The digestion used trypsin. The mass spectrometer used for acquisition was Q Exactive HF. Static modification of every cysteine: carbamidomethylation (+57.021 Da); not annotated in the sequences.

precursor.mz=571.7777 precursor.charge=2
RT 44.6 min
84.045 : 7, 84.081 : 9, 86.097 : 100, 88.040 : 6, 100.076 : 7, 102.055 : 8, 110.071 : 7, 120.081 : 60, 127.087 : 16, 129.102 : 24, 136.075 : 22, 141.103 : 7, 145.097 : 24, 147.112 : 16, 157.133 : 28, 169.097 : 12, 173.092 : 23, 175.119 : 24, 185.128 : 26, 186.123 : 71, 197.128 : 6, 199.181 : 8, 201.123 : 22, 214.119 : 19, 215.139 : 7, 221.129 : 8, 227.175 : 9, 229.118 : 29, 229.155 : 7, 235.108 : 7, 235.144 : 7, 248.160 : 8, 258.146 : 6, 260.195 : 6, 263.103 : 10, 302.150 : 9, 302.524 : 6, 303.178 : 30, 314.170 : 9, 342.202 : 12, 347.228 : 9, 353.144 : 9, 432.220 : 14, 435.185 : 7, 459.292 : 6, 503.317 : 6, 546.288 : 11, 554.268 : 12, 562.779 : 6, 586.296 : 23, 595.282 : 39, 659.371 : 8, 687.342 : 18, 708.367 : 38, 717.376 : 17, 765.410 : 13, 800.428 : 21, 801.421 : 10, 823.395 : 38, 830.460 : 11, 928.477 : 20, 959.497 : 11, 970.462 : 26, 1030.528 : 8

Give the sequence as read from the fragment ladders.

The precursor sits at m/z 571.7777 with charge 2+, so the neutral mass is 1141.541 Da.

Starting from water plus a proton (19.018), the y series reads from the C-terminus:
y1 175.119: +156.101 = R
y 303.178: +128.059 = maybe Q, or A + G; order not shown
y 432.220: +129.042 = E
y 595.282: +163.062 = Y
y 708.367: +113.085 = L/I
y 823.395: +115.028 = D
y 970.462: +147.067 = F
What is left from the last y ion to MH+: 172.09 = maybe A + T; order not shown

Take a proton (1.007) as the start and read the b series from the N-terminus:
b2 173.092: +172.085 = maybe A + T; order not shown
b4 435.185: +262.093 = maybe D + F, or M + M; order not shown

Putting the steps together: {172.085}FDLYE{128.059}R. This is not a full sequence. L is written for L/I.

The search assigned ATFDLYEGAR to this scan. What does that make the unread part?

AT accounts for the 172.085 gap (calc. 172.085).
GA accounts for the 128.059 gap (calc. 128.059).
Whole peptide: calculated 1141.540 Da, measured 1141.541.

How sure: very strong, 99%
Fragment ions:
86.10,immonium L/I
120.08,immonium F
595.28,y5+
708.37,y6+
823.40,y7+
303.18,y3+
229.12,internal DL
970.46,y8+
145.10,a2+
175.12,y1+
173.09,b2+
201.12,internal DL-CO
136.08,immonium Y
432.22,y4+
263.10,internal FD
302.15,b3-H2O+
102.06,immonium E
435.19,b4+
84.05,immonium E-H2O
235.11,internal FD-CO
88.04,immonium D